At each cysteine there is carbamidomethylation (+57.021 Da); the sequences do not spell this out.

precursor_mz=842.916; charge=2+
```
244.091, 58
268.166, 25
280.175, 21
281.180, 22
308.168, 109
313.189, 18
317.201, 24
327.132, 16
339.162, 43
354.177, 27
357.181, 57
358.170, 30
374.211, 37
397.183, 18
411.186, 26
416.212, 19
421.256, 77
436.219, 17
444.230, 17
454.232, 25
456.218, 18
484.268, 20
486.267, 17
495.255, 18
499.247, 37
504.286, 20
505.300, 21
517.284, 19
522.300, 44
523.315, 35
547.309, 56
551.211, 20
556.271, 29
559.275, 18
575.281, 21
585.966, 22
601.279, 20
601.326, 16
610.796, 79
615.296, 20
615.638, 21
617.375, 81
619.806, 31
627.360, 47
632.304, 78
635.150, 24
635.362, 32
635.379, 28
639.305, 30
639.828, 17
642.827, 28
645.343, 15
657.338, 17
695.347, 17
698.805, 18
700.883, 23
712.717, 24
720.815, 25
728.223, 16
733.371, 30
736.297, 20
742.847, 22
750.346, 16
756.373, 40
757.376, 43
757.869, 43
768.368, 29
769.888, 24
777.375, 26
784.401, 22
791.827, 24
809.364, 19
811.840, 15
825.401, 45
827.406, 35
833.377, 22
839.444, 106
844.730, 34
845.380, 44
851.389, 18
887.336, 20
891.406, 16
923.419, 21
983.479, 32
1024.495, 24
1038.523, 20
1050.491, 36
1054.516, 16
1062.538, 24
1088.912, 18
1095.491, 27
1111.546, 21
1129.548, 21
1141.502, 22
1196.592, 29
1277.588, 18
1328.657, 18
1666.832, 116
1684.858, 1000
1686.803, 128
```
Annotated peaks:
575.28	y(5)+
632.30	y(6)+
1129.55	y(11)+
1328.66	y(13)+
244.09	b(2)+
357.18	b(3)+
556.27	b(5)+
456.22	y(4)-H2O+
1111.55	y(11)-H2O+
339.16	b(3)-H2O+
411.19	b(4)-NH3+
809.36	b(8)-NH3+
923.42	b(9)-NH3+
Top hit: DQIAQAQANIGTQQAQ
Confidence: 40%
Next best: another sequence or form, 60%
Observed mass: 1683.817 Da

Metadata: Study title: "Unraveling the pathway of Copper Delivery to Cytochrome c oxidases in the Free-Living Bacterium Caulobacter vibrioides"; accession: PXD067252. The origin of the sample is Caulobacter vibrioides NA1000. Sample conditions: strain: NA1000; material: whole cells. The protease used was trypsin. Spectra were acquired on timsTOF Pro.